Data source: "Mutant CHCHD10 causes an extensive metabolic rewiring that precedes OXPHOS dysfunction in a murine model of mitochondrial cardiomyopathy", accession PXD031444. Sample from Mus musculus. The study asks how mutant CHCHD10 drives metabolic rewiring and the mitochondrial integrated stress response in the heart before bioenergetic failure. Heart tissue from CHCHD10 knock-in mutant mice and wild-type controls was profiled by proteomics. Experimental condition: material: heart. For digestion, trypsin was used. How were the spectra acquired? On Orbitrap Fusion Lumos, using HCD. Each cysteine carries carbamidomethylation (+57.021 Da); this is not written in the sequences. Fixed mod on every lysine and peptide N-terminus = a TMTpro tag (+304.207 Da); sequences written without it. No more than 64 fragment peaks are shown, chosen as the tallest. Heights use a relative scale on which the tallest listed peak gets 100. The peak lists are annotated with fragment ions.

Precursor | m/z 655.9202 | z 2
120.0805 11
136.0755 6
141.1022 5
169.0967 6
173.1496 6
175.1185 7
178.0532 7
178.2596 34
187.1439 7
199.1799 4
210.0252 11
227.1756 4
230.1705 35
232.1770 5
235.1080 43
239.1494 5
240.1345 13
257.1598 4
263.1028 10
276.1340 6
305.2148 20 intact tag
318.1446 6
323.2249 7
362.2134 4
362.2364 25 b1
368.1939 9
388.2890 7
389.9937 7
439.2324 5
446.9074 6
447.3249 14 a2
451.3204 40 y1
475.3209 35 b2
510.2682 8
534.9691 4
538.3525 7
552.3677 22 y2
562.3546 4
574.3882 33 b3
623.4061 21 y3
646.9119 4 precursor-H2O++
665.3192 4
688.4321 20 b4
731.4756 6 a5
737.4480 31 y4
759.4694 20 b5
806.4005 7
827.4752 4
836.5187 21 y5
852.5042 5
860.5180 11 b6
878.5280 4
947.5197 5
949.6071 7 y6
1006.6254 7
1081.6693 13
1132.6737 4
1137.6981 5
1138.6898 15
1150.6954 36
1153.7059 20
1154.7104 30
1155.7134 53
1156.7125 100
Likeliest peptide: GIVNATK (99%)
Modified residues: only the fixed ones; Mass error: +3.3 ppm; Cleavages seen: 6 of 6; Source protein: NADH dehydrogenase [ubiquinone] 1 alpha subcomplex subunit 9, mitochondrial (Ndufa9, Q9DC69)